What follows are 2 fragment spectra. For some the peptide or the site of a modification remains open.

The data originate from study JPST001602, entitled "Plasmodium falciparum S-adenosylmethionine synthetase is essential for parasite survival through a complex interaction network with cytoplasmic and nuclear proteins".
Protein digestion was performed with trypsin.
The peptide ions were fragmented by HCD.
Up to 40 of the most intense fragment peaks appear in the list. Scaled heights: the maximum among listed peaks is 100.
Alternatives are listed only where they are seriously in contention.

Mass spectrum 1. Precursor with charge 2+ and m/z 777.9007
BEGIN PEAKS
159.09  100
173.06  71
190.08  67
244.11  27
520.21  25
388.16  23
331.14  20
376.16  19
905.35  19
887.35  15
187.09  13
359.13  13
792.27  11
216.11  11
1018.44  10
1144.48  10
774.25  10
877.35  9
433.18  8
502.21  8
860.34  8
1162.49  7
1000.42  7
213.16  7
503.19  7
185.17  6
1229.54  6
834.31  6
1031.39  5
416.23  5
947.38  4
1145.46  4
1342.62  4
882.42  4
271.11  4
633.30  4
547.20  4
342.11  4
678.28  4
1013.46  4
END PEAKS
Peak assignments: a2 185.17, b2 213.16, y8 882.42, y9 1013.46, y11 1229.54, y12 1342.62
Peptide candidates:
  VILTDMSSYADALR (low, 55%)
  other (low, 45%)

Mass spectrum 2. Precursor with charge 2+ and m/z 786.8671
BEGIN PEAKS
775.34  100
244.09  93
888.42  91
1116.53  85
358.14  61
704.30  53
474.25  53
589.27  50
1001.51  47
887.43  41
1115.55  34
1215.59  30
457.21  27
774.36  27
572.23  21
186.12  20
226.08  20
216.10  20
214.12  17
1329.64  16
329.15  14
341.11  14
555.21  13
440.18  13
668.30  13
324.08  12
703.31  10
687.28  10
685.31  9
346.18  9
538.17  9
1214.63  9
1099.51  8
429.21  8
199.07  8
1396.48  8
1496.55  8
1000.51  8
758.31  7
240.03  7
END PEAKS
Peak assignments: int. NV-28 186.12, int. NV 214.12, a2 216.10, b2-18 226.08, b2 244.09, int. NVD 329.15, b3-17 341.11, y3 346.18, b3 358.14, a4 429.21, b4-17 440.18, b4 457.21, y4 474.25, b5-17 555.21, b5 572.23, y5 589.27, b6-17 668.30, b6 685.31, y6-17 687.28, y6 704.30, y7-17 758.31, y7 775.34, y8 888.42, y9 1001.51, b10 1099.51, y10 1116.53, y11 1215.59, y12 1329.64
Peptide candidates:
  NENVDIIAN[Deamidated]DQGNR (high, 98%)